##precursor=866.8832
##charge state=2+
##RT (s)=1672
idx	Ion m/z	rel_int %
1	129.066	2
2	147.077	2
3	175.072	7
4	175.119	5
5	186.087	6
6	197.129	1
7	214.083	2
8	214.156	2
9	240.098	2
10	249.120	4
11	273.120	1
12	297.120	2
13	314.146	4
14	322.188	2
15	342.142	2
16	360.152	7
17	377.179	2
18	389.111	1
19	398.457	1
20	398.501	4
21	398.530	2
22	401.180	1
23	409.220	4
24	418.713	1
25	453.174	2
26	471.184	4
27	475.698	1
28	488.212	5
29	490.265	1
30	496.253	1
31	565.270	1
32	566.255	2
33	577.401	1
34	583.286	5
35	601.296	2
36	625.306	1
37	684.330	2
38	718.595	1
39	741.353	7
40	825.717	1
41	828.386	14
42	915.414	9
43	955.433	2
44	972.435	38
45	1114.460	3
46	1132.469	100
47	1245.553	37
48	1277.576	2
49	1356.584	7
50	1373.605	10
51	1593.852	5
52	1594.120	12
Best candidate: SSGQQIC[+57.0215]GSSGTSSSFR
Probability: 99%
Close rivals: n/a
Precursor mass error: +2.1 ppm
From protein: Putative 4.1 G protein (A0A3Q0KDW0)
Organism: Schistosoma mansoni
Order not shown by the fragments: G3-Q4
Annotated peaks: 147.077 = a2, 175.072 = b2, 175.119 = y1, 186.087 = int(GQ), 214.083 = b3-H2O, 273.120 = int(SGQ), 314.146 = int(GQQ), 322.188 = y2, 342.142 = b4-H2O, 360.152 = b4, 401.180 = int(SGQQ), 409.220 = y3, 471.184 = b5-NH3, 488.212 = b5, 496.253 = y4, 565.270 = y5-H2O, 566.255 = y5-NH3, 583.286 = y5, 601.296 = b6, 684.330 = y6, 741.353 = y7, 828.386 = y8, 915.414 = y9, 972.435 = y10, 1114.460 = y11-H2O, 1132.469 = y11, 1245.553 = y12, 1356.584 = y13-NH3, 1373.605 = y13

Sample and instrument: Sample origin: Schistosoma mansoni. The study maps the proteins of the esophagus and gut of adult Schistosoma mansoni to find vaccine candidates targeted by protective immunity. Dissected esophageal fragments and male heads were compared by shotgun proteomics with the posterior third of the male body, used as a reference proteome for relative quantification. Sample details: material: esophageal fragment; time: adult, 45 days after mouse infection. The protein sample was treated with trypsin for digestion.